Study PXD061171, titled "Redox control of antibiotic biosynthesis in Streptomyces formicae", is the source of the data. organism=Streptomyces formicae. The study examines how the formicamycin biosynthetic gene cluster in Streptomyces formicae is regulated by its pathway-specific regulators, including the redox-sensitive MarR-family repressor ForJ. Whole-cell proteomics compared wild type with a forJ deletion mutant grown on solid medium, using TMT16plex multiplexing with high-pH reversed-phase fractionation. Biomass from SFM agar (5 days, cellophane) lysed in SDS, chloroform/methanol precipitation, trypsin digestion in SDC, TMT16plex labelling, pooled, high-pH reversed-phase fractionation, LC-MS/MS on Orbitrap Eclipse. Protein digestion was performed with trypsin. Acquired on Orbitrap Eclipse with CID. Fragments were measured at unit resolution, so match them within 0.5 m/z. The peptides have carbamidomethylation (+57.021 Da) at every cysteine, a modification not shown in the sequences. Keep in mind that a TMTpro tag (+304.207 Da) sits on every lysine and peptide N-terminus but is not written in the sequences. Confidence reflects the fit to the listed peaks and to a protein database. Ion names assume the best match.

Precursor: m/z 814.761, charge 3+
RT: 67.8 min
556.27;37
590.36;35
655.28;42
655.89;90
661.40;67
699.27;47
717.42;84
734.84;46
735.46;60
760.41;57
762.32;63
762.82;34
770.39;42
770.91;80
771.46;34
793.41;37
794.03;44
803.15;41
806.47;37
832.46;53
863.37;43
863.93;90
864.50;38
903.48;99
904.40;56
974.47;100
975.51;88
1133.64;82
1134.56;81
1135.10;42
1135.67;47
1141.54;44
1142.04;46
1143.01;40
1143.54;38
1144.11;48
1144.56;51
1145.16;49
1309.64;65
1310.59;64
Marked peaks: 717.42 is y7; 832.46 is y8; 903.48 is y9; 974.47 is y10; 556.27 is y11++; 1309.64 is y13; 655.28 is y13++; 590.36 is b2; 661.40 is b3; 760.41 is b4; 1133.64 is b9; 770.91 is b13++; 863.93 is b15++; 734.84 is b12++ or y15++; 904.40 is y9 M+1; 1310.59 is y13 M+1
First choice: WVAVAGSASPTHAADATAGLER
Probability: 0.99
Runners-up: nothing close
Explained intensity: 47% | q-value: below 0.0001 | Protein: LmbE family protein (KY5_0793c, A0A291Q247) | Taxon: Streptomyces formicae | Precursor neutral mass: 2441.261 Da